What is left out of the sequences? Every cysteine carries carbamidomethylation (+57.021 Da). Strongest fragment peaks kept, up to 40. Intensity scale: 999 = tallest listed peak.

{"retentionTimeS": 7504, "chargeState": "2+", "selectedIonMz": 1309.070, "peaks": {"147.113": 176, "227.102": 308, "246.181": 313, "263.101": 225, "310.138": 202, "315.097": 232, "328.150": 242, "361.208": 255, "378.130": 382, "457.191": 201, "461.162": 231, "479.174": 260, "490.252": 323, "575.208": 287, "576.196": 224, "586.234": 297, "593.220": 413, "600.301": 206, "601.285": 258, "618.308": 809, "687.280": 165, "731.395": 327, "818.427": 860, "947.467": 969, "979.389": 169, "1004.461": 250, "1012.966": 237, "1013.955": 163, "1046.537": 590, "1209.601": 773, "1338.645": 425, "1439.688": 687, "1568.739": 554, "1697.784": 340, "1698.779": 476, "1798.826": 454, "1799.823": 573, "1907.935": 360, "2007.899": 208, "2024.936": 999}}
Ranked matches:
- FDDTNPETEETEYVESIQEDVK (0.99)
Modifications: none
Monoisotopic mass: 2616.1239 Da
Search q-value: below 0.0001
From protein: Glutamine--tRNA ligase (glnS, A0A1Z3N9S1)
Position in protein: 70-91
Species: Bdellovibrio bacteriovorus
Assigned peaks: 147.113 is y1, 246.181 is y2, 361.208 is y3, 490.252 is y4, 618.308 is y5, 731.395 is y6, 818.427 is y7, 947.467 is y8, 1046.537 is y9, 1209.601 is y10, 1338.645 is y11, 1439.688 is y12, 1568.739 is y13, 1697.784 is y14, 1798.826 is y15, 2024.936 is y17, 1012.966 is y17^2, 263.101 is b2, 378.130 is b3, 479.174 is b4, 593.220 is b5, 600.301 is y5-H2O, 601.285 is y5-NH3, 2007.899 is y17-NH3, 461.162 is b4-H2O, 575.208 is b5-H2O, 576.196 is b5-NH3, 227.102 is PE internal, 310.138 is PET-H2O internal, 328.150 is PET internal, 457.191 is PETE internal, 586.234 is PETEE internal, 687.280 is PETEET internal, 1698.779 is y14 isotope, 1799.823 is y15 isotope

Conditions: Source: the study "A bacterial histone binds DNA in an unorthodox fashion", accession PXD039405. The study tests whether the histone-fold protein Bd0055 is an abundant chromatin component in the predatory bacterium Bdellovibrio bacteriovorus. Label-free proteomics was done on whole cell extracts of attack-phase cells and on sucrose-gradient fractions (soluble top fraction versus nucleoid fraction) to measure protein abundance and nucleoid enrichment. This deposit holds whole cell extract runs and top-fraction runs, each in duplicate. Conditions of this sample: organism: Bdellovibrio bacteriovorus; material: cells; extract: whole cell extract; method: Q Exactive, HCD, 120 min gradient. Protease: trypsin. Fragmentation type: HCD.